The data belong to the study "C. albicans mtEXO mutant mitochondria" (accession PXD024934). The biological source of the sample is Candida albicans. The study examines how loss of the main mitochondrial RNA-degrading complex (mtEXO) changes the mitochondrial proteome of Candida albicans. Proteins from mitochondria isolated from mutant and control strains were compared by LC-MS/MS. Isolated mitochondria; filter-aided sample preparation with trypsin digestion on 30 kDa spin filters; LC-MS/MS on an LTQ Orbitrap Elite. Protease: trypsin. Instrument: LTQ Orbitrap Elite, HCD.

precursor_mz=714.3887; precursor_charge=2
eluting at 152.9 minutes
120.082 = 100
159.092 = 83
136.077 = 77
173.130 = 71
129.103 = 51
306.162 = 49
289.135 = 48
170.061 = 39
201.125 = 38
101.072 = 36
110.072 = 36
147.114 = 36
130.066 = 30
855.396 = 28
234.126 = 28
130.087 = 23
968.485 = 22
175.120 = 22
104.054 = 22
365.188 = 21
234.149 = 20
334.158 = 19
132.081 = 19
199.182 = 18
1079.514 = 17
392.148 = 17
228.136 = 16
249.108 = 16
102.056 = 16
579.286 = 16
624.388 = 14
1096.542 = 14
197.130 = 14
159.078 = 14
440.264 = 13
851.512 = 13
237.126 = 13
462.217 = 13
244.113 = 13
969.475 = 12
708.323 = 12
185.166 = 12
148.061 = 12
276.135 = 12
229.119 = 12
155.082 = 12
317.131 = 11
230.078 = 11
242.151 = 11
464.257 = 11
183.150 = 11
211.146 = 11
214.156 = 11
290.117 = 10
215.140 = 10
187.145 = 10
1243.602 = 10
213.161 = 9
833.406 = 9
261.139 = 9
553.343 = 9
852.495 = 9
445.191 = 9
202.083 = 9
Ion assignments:
| m/z | ion |
|---|---|
| 147.114 | y(1) +K |
| 440.264 | y(4) +GHV |
| 553.343 | y(5) +L |
| 624.388 | y(6) +A |
| 851.512 | y(8) +NL |
| 201.125 | b(2) +SL |
| 129.103 | y(1)-H2O |
| 130.087 | y(1)-NH3 |
| 173.130 | a(2) |
| 242.151 | ALG internal |
| 110.072 | immonium H |
| 120.082 | immonium F |
Suggested sequence: SLDNFNLALGHVK (85%); or other (15%)
Precursor mass error: +4.2 ppm
Cleavages seen: 6 of 12
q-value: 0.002
Protein match: GrpE protein homolog (MGE1, Q5A9E1)
Protein positions: 137-149
Organism: Candida albicans
Peptide ends: one end was not made by the enzyme